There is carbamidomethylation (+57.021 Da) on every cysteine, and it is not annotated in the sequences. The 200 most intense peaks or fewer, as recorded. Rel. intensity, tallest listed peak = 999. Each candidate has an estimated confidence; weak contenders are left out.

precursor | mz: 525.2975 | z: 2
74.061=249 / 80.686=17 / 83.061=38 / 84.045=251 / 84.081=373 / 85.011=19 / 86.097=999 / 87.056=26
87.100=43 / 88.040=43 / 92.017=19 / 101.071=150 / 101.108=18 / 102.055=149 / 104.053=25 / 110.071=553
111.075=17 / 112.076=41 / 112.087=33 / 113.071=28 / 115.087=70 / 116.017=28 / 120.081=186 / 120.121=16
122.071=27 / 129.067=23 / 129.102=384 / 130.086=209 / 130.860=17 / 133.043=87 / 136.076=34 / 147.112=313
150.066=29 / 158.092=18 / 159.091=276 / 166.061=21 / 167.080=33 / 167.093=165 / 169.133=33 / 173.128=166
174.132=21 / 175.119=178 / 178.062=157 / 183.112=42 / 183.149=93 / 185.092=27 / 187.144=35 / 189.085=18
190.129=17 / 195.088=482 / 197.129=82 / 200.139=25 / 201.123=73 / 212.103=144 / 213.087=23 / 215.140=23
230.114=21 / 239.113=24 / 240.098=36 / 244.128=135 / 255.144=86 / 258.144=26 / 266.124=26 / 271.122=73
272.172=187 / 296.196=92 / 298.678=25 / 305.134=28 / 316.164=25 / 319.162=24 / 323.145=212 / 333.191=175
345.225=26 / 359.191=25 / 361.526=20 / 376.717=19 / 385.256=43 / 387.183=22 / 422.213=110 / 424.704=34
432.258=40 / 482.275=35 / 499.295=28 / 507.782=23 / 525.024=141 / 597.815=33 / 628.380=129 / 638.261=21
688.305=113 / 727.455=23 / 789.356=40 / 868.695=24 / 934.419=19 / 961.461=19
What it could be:
- GHQVPVVWK, probability 0.99
Mods: none; Elemental formula: C50H76N14O11; Monoisotopic mass: 1048.5818 Da; Precursor mass error: -1.3 ppm; Matched intensity: 46%; Bonds covered: 6 of 8; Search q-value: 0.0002; Precursor neutral mass: 1048.580 Da
Interpreted peaks:
  84.045 immonium Q-17
  84.081 immonium K-17
  101.071 immonium Q
  101.108 immonium K
  110.071 immonium H
  111.075 immonium H M+1
  129.102 y1-18
  130.086 y1-17
  147.112 y1
  159.091 immonium W
  167.093 a2
  195.088 b2
  296.196 int VPV
  305.134 b3-18
  316.164 y2-17
  323.145 b3
  333.191 y2
  422.213 b4
  432.258 y3
  482.275 int PVVW
  628.380 y5
  727.455 y6

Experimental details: Species of origin: Homo sapiens. Recorded for this sample: material: cerebrospinal fluid. enzyme=trypsin. Instrument used: Q Exactive. Charge deconvolution was applied to those fragments whose charge was readable.